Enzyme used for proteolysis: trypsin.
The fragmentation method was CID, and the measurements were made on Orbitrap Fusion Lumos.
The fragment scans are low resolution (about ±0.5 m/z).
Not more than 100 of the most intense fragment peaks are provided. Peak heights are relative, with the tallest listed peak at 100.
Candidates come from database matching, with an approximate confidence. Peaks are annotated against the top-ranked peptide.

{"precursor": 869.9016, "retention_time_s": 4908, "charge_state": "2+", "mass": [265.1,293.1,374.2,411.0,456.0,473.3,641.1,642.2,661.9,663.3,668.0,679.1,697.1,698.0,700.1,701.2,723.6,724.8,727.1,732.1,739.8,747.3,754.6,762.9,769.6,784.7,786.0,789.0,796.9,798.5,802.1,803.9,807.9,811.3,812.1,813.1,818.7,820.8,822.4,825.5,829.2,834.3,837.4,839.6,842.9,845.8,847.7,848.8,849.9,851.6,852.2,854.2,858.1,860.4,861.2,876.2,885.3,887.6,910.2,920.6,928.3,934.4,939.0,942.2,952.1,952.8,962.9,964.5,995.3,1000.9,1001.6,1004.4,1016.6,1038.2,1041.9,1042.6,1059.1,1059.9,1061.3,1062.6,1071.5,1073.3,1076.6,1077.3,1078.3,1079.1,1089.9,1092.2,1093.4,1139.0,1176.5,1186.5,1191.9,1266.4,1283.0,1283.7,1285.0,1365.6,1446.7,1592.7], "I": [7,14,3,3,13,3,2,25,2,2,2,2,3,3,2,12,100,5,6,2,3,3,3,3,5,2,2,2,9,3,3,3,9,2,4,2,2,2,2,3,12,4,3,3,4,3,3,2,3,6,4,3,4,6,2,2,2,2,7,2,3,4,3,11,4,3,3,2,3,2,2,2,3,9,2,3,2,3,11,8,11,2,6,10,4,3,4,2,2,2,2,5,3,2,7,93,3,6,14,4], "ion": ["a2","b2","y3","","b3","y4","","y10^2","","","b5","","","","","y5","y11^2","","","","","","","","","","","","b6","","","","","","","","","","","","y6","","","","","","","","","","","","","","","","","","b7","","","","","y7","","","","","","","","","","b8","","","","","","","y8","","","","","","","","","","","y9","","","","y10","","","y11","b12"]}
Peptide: YEYPDELQC(+125.05)VNLK - high, 99%
Modified residues: N-ethylmaleimide on C9; Molecular formula: C78H115N17O26S; Theoretical neutral mass: 1737.7920 Da; Order not shown by the fragments: Y1-E2, N11-L12